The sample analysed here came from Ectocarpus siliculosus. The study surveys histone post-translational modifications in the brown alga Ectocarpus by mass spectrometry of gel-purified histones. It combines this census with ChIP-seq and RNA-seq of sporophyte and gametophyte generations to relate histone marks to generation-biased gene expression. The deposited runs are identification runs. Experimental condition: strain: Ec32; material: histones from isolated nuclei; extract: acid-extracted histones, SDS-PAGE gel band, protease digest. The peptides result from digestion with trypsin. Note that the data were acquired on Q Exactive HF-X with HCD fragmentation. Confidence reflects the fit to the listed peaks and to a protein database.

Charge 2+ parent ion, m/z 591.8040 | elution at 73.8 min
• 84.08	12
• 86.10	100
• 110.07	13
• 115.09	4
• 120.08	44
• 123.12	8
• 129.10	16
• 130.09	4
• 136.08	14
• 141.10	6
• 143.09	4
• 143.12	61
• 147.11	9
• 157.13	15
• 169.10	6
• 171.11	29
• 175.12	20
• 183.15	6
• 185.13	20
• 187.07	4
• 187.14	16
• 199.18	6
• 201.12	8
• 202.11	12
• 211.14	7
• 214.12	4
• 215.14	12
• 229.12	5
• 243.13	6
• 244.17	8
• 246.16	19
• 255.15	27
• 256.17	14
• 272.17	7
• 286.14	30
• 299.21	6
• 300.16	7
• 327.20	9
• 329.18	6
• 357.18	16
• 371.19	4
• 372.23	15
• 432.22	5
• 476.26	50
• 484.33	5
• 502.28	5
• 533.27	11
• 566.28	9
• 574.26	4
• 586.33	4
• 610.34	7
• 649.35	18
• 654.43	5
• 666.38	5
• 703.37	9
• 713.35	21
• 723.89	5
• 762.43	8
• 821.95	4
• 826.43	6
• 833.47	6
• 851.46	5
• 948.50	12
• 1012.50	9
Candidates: {"AVDAIFM(ox)MLR": "50%", "AVDAIFMM(ox)LR": "50%"}
Too few site-determining ions to place the modification firmly.
Protein's organism: Ectocarpus siliculosus
Measured neutral mass: 1181.593 Da
Peak annotations for the leading candidate: 86.10 imm(L/I), 143.12 a2+, 120.08 imm(F), 286.14 b3+, 171.11 b2+, 713.35 y5+, 175.12 y1+, 185.13 int. AI, 649.35 y5-CH4SO+, 357.18 b4+, 157.13 int. AI-CO, 948.50 y8-CH4SO+, 1012.50 y8+, 566.28 y4+, 762.43 y6-CH4SO+, 300.16 int. DAI, 329.18 a4+, 833.47 y7-CH4SO+, 826.43 y6+, 502.28 y4-CH4SO+, 187.07 int. DA
Further peaks fit a co-eluting peptide: IDSHITLAFAGLTADAR (3+), giving 229.12 b2+, 246.16 y2+, 432.22 y4+, 533.27 y5+, 703.37 y7+, 851.46 b8+